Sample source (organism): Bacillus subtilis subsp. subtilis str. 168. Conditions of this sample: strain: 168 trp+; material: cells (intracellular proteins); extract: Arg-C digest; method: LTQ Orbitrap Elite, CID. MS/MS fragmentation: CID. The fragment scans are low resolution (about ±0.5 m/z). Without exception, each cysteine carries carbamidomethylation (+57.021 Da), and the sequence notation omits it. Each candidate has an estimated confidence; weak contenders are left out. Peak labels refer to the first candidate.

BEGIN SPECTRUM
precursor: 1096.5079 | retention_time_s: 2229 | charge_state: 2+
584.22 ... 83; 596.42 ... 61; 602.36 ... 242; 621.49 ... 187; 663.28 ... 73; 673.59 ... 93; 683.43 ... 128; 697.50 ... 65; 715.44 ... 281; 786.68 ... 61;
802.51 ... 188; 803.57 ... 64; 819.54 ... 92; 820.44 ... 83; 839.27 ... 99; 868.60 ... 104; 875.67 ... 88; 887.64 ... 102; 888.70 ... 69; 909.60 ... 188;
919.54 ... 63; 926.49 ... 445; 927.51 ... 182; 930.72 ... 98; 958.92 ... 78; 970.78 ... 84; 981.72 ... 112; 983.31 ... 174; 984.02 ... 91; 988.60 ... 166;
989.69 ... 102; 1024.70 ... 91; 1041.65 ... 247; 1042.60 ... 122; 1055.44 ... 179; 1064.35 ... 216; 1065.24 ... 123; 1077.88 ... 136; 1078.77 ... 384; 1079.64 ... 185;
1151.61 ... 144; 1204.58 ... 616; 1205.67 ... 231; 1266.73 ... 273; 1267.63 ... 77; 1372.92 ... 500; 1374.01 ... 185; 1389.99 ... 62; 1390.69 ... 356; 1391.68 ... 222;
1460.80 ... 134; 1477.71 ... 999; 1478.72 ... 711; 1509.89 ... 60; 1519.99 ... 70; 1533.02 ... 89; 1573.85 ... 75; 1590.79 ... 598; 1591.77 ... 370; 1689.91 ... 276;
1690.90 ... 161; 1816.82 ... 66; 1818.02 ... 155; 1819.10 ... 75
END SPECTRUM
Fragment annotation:
596.42	y5
683.43	y6
926.49	y8
1041.65	y9
1204.58	y10
1390.69	y11
1477.71	y12
1590.79	y13
1689.91	y14
1818.02	y15
958.92	y16²⁺
1024.70	y17²⁺
602.36	b6
715.44	b7
802.51	b8
988.60	b9
1151.61	b10
1266.73	b11
1509.89	b13
1816.82	b16
1573.85	y13-NH3
697.50	b7-H2O
803.57	b8 isotope
927.51	y8 isotope
989.69	b9 isotope
1042.60	y9 isotope
1205.67	y10 isotope
1267.63	b11 isotope
1391.68	y11 isotope
1478.72	y12 isotope
1591.77	y13 isotope
1690.90	y14 isotope
1819.10	y15 isotope
Proposed peptides:
* GSMVKVISWYDNESGYSNR (0.99)
Modifications: none; Monoisotopic mass: 2191.0004 Da; Mass error: +0.4 ppm; Intensity explained: 65%; Backbone bonds with an ion: 13 of 18; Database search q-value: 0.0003; Protein: Glyceraldehyde-3-phosphate dehydrogenase 1 (gapA, P09124); Protein positions: 304-322; Observed mass: 2191.001 Da; Cleavage: one end was not made by the enzyme; Order not shown by the fragments: G1-S2, N12-E13, G15-Y16, S17-R19